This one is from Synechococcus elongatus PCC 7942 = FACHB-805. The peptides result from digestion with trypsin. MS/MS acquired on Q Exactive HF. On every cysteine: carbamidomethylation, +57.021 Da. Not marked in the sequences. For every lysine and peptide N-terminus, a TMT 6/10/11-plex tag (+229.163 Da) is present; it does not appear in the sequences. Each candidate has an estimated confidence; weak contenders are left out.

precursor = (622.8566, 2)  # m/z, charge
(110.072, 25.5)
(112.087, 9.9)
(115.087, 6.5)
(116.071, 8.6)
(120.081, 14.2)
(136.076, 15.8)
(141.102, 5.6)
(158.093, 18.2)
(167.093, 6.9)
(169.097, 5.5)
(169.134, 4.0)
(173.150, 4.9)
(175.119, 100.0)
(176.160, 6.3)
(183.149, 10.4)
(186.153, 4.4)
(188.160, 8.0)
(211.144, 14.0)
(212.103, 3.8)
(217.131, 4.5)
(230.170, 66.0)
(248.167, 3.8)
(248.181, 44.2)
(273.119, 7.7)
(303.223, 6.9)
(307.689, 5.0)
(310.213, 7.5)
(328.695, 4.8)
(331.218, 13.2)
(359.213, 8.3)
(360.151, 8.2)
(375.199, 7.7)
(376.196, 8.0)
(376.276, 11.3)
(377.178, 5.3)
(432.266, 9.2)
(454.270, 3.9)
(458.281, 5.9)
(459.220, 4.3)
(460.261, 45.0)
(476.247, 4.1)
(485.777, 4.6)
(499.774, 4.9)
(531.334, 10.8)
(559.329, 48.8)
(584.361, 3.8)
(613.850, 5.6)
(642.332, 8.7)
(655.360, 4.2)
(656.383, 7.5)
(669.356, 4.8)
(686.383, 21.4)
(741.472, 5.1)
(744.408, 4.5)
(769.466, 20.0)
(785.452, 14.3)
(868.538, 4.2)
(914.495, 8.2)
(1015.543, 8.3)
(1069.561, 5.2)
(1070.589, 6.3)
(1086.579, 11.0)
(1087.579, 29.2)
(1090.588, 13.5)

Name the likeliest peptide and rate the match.
* TEVPIVSDR [0.99]

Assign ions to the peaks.
| m/z | ion |
|---|---|
| 112.09 | imm(R-17) |
| 158.09 | y1-17 |
| 175.12 | y1 |
| 183.15 | internal-PI-28 |
| 211.14 | internal-PI |
| 230.17 | intact tag |
| 273.12 | y2-17 |
| 303.22 | a1 |
| 310.21 | internal-VPI |
| 331.22 | b1 |
| 360.15 | y3-17 |
| 377.18 | y3 |
| 432.27 | a2 |
| 459.22 | y4-17 |
| 460.26 | b2 |
| 476.25 | y4 |
| 531.33 | a3 |
| 559.33 | b3 |
| 613.85 | precursor-18(2+) |
| 656.38 | b4 |
| 669.36 | y6-17 |
| 686.38 | y6 |
| 741.47 | a5 |
| 769.47 | b5 |
| 785.45 | y7 |
| 868.54 | b6 |
| 914.50 | y8 |
| 1070.59 | b8 |

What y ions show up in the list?
y1, y3, y4, y6, y7 and y8.

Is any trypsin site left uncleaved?
No.

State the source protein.
Cytochrome b559 subunit alpha (psbE, Q8KPP3), residues 62 to 70.

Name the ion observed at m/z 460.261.
The signal at m/z 460.261 corresponds to b2, namely the first 2 residues (TE), charge 1+.